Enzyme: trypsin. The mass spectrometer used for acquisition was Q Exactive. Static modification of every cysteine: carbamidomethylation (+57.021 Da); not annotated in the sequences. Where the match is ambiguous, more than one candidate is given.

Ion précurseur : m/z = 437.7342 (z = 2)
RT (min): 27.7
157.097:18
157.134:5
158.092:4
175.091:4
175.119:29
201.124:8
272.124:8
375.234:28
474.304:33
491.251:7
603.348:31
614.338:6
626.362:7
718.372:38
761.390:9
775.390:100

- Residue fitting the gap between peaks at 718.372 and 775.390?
  Gap of 57.018 observed, consistent with residue mass 57.021 for glycine (G).

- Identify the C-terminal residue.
  Arginine, i.e. R.

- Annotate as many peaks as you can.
  y1 +R at 175.119; y3 +TV at 375.234; y4 +V at 474.304; y5 +E at 603.348; y6 +D at 718.372; y7 +G at 775.390; b2 +VG at 157.097; b3 +D at 272.124; y1-NH3 at 158.092; int. VT at 201.124

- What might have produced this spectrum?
  VGDEVTVR
Est. probability: 99%

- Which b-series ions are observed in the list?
  b2 and b3.

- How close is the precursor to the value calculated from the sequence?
  Calc. m/z 437.7351, error -2.0 ppm.

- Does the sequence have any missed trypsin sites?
  None present.

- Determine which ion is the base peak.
  The peak at m/z 775.390 is y7: the last 7 residues (GDEVTVR), charge 1+.